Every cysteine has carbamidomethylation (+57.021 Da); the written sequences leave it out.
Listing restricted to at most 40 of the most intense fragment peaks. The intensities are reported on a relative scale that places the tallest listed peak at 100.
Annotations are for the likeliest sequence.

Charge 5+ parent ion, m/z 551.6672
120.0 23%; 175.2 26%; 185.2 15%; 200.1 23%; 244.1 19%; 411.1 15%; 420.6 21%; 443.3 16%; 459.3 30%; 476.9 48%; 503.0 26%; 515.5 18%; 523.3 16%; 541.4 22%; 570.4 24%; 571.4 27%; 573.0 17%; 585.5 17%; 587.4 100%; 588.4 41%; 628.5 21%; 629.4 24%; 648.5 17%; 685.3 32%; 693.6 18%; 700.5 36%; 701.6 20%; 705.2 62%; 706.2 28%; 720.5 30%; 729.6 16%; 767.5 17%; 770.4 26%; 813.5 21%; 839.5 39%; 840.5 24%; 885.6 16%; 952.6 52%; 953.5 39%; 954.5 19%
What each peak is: 720.5 -> b13-H2O++; 459.3 -> b4-H2O+; 175.2 -> y1+; 770.4 -> y6+; 629.4 -> b11++; 200.1 -> b2+; 515.5 -> b9++; 573.0 -> b10++; 585.5 -> y10++; 729.6 -> b13++
Likeliest peptide: AQNYHDKATDLEAQAQSLSEELHR - very likely
Modified residues: none | Elemental formula: C115H180N36O43 | Calculated monoisotopic mass: 2753.3005 Da | Precursor mass error: -0.3 ppm | Backbone bonds with an ion: 8 of 23 | Neutral mass: 2753.300 Da

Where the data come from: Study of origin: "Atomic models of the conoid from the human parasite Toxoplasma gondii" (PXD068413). The sample was taken from Toxoplasma gondii. Protein digestion was performed with trypsin. Tandem mass spectra were obtained on Orbitrap Eclipse. The fragment scans are low resolution (about ±0.5 m/z).